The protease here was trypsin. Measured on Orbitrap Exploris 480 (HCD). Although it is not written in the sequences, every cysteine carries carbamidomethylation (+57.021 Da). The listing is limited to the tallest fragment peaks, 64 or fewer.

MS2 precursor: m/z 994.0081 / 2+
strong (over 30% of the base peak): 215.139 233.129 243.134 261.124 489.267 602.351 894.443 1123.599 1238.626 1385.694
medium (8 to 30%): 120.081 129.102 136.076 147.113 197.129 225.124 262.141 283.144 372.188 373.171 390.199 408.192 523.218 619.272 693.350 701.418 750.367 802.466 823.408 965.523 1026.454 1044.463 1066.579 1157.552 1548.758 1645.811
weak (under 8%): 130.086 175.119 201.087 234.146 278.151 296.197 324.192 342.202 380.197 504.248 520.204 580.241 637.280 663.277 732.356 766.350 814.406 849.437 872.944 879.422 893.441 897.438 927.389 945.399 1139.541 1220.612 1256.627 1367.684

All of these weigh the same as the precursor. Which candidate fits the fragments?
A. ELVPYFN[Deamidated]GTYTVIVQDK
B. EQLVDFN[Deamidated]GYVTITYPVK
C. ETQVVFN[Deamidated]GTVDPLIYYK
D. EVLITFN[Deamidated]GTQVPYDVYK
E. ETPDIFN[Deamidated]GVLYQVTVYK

A - ELVPYFN[Deamidated]GTYTVIVQDK.

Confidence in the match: 99%
Fragment annotation:
120.081  imm F
129.102  y1-H2O+
130.086  y1-NH3+
136.076  imm Y
147.113  y1+
197.129  internal-VP
215.139  a2+
225.124  b2-H2O+
233.129  internal-PY-CO
243.134  b2+
261.124  internal-PY
262.141  y2+
324.192  b3-H2O+
342.202  b3+
372.188  y3-H2O+
373.171  y3-NH3+
390.199  y3+
408.192  internal-PYF
489.267  y4+
523.218  internal-PYFN[Deamidated]
580.241  internal-PYFN[Deamidated]G
602.351  y5+
693.350  y12++
701.418  y6+
802.466  y7+
814.406  y14-H2O++
823.408  y14++
872.944  y15++
965.523  y8+
1066.579  y9+
1123.599  y10+
1220.612  y11-H2O+
1238.626  y11+
1367.684  y12-H2O+
1385.694  y12+
1548.758  y13+
1645.811  y14+